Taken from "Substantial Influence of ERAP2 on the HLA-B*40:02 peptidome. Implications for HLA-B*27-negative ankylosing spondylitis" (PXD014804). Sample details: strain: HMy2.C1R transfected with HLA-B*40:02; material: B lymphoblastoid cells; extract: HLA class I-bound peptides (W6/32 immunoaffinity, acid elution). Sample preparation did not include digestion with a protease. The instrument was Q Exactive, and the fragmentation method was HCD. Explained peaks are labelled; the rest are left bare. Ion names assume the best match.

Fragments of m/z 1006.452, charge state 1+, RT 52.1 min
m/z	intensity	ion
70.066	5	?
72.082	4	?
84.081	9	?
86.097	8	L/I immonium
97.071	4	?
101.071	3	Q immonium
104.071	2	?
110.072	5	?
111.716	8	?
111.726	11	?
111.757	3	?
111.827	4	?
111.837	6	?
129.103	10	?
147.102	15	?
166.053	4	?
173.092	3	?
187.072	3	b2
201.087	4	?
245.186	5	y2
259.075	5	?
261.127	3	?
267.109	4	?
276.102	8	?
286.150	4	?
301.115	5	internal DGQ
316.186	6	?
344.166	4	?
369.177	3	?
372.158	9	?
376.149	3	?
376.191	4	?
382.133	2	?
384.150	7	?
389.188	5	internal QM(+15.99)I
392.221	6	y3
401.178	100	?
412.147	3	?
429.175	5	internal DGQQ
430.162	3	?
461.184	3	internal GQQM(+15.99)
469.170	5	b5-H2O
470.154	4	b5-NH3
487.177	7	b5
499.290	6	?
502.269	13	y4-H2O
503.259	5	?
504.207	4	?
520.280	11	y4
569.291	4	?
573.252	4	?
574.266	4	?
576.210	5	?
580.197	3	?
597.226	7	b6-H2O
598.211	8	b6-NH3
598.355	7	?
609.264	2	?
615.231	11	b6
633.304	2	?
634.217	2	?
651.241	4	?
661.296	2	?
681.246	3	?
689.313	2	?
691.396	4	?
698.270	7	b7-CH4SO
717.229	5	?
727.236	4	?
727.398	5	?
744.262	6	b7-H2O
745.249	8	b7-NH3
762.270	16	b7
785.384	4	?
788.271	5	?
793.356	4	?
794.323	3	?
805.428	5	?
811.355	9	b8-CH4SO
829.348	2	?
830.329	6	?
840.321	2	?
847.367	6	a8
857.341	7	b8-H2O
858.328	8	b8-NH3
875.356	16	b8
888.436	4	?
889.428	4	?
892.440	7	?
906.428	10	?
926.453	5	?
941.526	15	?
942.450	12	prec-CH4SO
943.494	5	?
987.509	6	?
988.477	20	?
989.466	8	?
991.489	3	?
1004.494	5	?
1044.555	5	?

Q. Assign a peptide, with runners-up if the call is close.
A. GEDGQQM(+15.99)IL
Match confidence: near certain, 99%

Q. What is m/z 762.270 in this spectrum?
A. Peak m/z 762.270 -> b7: the first 7 residues (GEDGQQM), charge 1+.

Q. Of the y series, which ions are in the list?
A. y2, y3 and y4.

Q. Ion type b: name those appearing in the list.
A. b2, b5, b6, b7 and b8.